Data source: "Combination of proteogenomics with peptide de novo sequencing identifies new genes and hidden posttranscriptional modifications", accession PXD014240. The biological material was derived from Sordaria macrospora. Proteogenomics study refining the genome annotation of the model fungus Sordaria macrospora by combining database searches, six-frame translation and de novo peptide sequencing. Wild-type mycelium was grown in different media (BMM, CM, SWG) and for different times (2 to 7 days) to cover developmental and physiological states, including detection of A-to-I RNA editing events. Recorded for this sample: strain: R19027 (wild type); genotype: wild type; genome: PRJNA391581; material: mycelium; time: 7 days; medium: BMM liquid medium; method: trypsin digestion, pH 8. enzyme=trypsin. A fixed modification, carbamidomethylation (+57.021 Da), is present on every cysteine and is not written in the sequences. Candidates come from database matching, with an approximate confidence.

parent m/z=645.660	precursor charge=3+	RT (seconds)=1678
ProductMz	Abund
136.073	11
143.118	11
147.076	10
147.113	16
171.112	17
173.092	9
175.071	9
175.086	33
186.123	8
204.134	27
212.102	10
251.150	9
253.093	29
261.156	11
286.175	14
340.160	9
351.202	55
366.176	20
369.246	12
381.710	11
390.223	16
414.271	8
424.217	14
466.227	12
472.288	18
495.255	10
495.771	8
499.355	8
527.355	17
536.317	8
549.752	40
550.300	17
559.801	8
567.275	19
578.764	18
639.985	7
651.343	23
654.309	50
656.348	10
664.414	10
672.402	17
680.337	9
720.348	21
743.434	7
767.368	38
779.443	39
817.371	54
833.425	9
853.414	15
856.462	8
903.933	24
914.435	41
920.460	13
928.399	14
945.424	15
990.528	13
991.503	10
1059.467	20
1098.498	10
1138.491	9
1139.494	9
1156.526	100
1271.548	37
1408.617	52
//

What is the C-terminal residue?
Lysine, i.e. K.

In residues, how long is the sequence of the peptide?
Number of residues: 17.

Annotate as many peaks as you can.
1156.526 = y10, 351.202 = y3, 817.371 = y7, 1408.617 = y12, 654.309 = y6, 779.443 = b7, 1271.548 = y11, 253.093 = int. HD, 204.134 = y2, 903.933 = y16^2, 366.176 = int. IHD, 1059.467 = y9, 567.275 = y5, 578.764 = y10^2, 527.355 = b5, 147.113 = y1, 390.223 = b7^2, 853.414 = y15^2, 945.424 = y8, 928.399 = y8-NH3, 286.175 = int. TAI, 990.528 = b9, 466.227 = y4, 136.073 = imm Y, 381.710 = b7-NH3^2, 212.102 = int. PN, 664.414 = b6, 340.160 = int. PNQ, 1139.494 = y10-NH3, 251.150 = int. IH, 173.092 = int. TA, 186.123 = y2-H2O, 414.271 = b4, 495.771 = b9^2, 559.801 = b10^2, 639.985 = parent-NH3^3

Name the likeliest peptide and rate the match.
- KTAIIHDPNQYSTDFGK (confident, 99%)

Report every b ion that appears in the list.
b4, b5, b6, b7, b9 and b10.